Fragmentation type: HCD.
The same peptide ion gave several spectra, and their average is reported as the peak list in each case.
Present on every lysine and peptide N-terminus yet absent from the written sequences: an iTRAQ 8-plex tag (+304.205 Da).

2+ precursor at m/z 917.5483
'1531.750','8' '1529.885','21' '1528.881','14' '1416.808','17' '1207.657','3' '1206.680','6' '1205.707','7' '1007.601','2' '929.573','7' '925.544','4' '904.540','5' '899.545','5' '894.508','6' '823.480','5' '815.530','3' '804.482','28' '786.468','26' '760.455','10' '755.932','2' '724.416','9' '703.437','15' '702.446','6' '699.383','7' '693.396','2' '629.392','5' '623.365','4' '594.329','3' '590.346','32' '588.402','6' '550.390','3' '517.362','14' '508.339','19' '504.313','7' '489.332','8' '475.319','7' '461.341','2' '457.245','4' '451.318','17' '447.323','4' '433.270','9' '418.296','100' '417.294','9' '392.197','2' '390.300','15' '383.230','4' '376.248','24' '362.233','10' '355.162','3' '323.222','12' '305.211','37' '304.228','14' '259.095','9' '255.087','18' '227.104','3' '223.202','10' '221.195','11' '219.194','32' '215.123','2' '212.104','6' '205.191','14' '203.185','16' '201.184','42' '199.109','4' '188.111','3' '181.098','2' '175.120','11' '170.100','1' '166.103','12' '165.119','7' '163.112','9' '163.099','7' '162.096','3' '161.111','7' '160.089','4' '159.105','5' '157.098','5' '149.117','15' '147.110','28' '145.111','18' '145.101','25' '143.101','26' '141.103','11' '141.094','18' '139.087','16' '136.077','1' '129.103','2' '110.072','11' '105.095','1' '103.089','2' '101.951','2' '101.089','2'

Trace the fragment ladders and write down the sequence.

The precursor's neutral mass is 1833.082 Da, given m/z 917.5483 and charge 2+.

y ladder as read from the C-terminus, with water plus a proton (19.018) as the base:
y1 451.318: +432.300 = K(+304.21)
y2 508.339: +57.021 = G
y3 623.365: +115.026 = D
y4 724.416: +101.051 = T
y5 823.480: +99.064 = V
y6 894.508: +71.028 = A
y7 1007.601: +113.093 = L/I
y9 1205.707: +198.106 = a gap consistent with P + T
y11 1416.808: +211.101 = a gap consistent with N + P
Mass difference, last y ion to MH+: 417.28 = L/I with the terminal +304.21

We read the b series from the N-terminus, starting from a proton (1.007):
b1 418.296: +417.289 = L/I with the terminal +304.21
b3 629.392: +211.096 = a gap consistent with N + P

The steps fix L<gap 211.096><gap 198.106>LAVTDGK, where a mass stands for residues that they leave open. Leu and Ile weigh the same, so both are written L.

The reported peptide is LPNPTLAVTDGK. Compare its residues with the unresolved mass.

PN accounts for the 211.096 gap (calc. 211.096).
PT accounts for the 198.106 gap (calc. 198.100).
Whole peptide: calculated 1833.082 Da, measured 1833.082.

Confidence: 99%
Fragment assignments: 451.318 -> y1, 508.339 -> y2, 623.365 -> y3, 724.416 -> y4, 823.480 -> y5, 894.508 -> y6, 1007.601 -> y7, 504.313 -> y7^2, 1205.707 -> y9, 1416.808 -> y11, 418.296 -> b1, 629.392 -> b3, 390.300 -> a1, 383.230 -> PTLA internal, 594.329 -> PNPTLA internal, 305.211 -> tag ion